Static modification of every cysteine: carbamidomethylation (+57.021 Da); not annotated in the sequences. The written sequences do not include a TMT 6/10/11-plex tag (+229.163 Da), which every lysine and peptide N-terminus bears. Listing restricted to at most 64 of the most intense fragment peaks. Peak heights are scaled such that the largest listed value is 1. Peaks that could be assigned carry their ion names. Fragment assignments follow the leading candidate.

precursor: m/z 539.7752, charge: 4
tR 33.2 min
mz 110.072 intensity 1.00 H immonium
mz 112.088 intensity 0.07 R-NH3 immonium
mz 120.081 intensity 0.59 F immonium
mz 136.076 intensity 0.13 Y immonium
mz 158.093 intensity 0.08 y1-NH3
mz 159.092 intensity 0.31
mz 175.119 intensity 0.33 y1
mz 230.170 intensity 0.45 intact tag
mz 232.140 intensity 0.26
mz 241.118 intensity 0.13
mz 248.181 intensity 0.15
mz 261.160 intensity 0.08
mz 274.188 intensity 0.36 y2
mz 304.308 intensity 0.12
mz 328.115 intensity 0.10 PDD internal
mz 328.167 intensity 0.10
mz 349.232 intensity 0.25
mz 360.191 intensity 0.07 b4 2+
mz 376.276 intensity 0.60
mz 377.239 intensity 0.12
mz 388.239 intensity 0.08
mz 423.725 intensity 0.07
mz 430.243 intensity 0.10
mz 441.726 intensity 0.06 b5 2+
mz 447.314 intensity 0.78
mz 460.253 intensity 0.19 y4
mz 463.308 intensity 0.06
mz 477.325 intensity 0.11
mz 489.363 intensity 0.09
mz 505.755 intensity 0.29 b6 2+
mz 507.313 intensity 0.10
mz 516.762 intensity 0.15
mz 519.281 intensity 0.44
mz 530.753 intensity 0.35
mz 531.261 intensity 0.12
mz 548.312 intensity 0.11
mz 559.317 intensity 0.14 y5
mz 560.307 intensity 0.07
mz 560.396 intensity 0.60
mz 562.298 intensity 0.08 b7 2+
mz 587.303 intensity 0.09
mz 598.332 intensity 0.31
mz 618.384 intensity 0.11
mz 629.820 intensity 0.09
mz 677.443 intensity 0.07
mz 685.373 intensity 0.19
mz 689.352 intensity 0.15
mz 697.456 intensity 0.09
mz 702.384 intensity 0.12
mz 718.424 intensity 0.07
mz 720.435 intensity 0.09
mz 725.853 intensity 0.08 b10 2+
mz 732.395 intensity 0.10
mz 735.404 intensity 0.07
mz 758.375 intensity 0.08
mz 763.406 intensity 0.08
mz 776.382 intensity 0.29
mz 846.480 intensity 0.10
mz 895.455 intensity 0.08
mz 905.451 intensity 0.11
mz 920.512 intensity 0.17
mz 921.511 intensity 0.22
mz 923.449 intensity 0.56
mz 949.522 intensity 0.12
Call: HSQHYQIPDDFVADVR (0.99)
Mods: only the fixed ones | Molecular formula: C93[13C]4H143N26[15N]O29 | Precursor mass error: +3.1 ppm | Intensity explained: 32% | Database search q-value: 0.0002 | Protein: Tripartite motif-containing 33 (Trim33, A0ABK0M0K4) | Protein's organism: Rattus norvegicus | Neutral mass: 2155.072 Da | Stretches of unproven order: H1-H4, P8-D10, A13-D14
Likely co-fragmented peptide: AVCESFHLAK, 3+, precursor 540.64. Ions: y1 376.276, y2 447.314, b3 560.307, y3 560.396, b4 689.352, y4 697.456, b5 776.382, b6 923.449

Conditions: The origin of the sample is Rattus norvegicus. The sample: material: adenohypophysis; multiplexed conditions: negative control and GnRH (gonadorelin) treated. Protein digestion was performed with trypsin. Note that the data were acquired on Q Exactive HF with HCD fragmentation.